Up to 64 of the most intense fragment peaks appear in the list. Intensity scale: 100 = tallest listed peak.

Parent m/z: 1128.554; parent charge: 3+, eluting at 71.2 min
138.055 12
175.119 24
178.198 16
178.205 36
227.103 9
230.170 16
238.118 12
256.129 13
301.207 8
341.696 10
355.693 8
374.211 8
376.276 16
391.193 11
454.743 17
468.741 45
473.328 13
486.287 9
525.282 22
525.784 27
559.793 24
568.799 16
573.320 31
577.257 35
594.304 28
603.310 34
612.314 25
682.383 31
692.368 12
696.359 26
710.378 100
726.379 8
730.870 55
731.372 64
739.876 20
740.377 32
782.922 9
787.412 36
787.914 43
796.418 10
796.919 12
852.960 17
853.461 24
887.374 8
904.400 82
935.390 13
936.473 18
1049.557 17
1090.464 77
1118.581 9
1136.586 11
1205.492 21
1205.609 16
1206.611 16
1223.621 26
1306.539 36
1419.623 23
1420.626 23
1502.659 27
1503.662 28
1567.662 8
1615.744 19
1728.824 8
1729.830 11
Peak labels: 175.119 is y1 +R; 391.193 is y3 +TD; 577.257 is y5 +GE; 904.400 is y8 +PTE; 1090.464 is y10 +GE; 1205.492 is y11 +D; 1306.539 is y12 +T; 1419.623 is y13 +L; 301.207 is b1 +(tmt)-A; 486.287 is b3 +QG; 573.320 is b4 +S; 710.378 is b5 +H; 355.693 is b5(2+); 936.473 is b7 +PE; 468.741 is b7(2+); 1049.557 is b8 +L; 525.282 is b8(2+); 1136.586 is b9 +S; 568.799 is b9(2+); 1223.621 is b10 +S; 612.314 is b10(2+); 696.359 is b12(2+) +PA; 739.876 is b13(2+) +S; 796.418 is b14(2+) +I; 852.960 is b15(2+) +L; 887.374 is y8-17; 1502.659 is y14-64; 1615.744 is y15-64; 1728.824 is y16-64; 692.368 is b5-18; 1118.581 is b9-18; 559.793 is b9-18(2+); 1205.609 is b10-18; 603.310 is b10-18(2+); 730.870 is b13-18(2+); 787.412 is b14-18(2+); 682.383 is a5; 227.103 is int(PE); 238.118 is int(SPA-18); 256.129 is int(SPA); 374.211 is int(LIM(ox)); 230.170 is intact tag; 525.784 is b8(2+)+i; 731.372 is b13-18(2+)+i; 740.377 is b13(2+)+i; 787.914 is b14-18(2+)+i; 796.919 is b14(2+)+i; 853.461 is b15(2+)+i; 1206.611 is b10-18+i; 1420.626 is y13+i; 1503.662 is y14-64+i; 1729.830 is y16-64+i
Likeliest peptide: (tmt)-AQGSHPELSSPASILIM(ox)LTDGEPTEGETDR
How sure: confident, 99%
Chemical formula: C139[13C]4H232N37[15N]O54S; Calculated mass: 3382.6401 Da; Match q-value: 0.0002; Protein match: Inter-alpha-trypsin inhibitor heavy chain H1 (Itih1, Q61702); Protein positions: 381-410

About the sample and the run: This sample is of Mus musculus origin. Sample conditions: run type: fraction series; material: liver; genotype: Hlcs floxed; time: 24 h fasted; tmt mix: eGFP-injected control and iCre-injected Hlcs liver knockout; fraction: 13. Cleaved with trypsin. Spectra from Orbitrap Fusion Lumos, fragmentation method HCD.